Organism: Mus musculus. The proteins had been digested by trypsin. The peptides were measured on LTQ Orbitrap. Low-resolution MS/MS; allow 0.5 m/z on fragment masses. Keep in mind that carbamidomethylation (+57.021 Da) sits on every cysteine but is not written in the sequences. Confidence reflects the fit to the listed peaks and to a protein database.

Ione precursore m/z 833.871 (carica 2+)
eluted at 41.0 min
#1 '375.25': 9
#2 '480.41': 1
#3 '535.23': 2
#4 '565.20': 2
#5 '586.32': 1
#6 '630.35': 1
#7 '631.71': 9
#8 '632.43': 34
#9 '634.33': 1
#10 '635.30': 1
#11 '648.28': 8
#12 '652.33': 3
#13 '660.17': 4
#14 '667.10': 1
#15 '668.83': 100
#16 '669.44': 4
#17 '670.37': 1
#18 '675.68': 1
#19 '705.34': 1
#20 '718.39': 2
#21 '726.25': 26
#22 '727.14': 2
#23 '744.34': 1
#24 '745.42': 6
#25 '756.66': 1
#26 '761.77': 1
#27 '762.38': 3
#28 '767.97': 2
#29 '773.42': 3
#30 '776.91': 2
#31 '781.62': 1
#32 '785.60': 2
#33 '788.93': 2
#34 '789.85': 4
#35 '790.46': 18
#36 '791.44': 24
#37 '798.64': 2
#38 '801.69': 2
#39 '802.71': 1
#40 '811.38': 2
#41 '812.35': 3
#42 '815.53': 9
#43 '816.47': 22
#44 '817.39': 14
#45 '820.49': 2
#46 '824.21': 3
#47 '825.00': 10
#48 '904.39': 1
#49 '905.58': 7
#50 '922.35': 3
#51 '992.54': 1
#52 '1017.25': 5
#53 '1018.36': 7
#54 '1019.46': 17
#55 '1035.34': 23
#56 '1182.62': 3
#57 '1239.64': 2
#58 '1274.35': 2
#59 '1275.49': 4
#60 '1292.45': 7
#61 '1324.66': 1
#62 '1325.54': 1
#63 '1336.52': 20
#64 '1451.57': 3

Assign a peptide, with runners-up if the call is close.
NTDPGYNCLPCPPR[+6.0201], 0.99

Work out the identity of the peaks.
* 375.25 = y3
* 535.23 = y4
* 632.43 = y5
* 745.42 = y6
* 905.58 = y7
* 1019.46 = y8
* 1182.62 = y9
* 1336.52 = y11
* 668.83 = y11 2+
* 1451.57 = y12
* 726.25 = y12 2+
* 776.91 = y13 2+
* 648.28 = b6
* 762.38 = b7
* 922.35 = b8
* 1035.34 = b9
* 1292.45 = b11
* 1018.36 = b9-NH3
* 1275.49 = b11-NH3
* 825.00 = precursor-H2O 2+

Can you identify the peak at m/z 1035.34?
The ion at m/z 1035.34 is b9, corresponding to the first 9 residues (NTDPGYNCL), charge 1+.

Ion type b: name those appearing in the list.
b6, b7, b8, b9 and b11.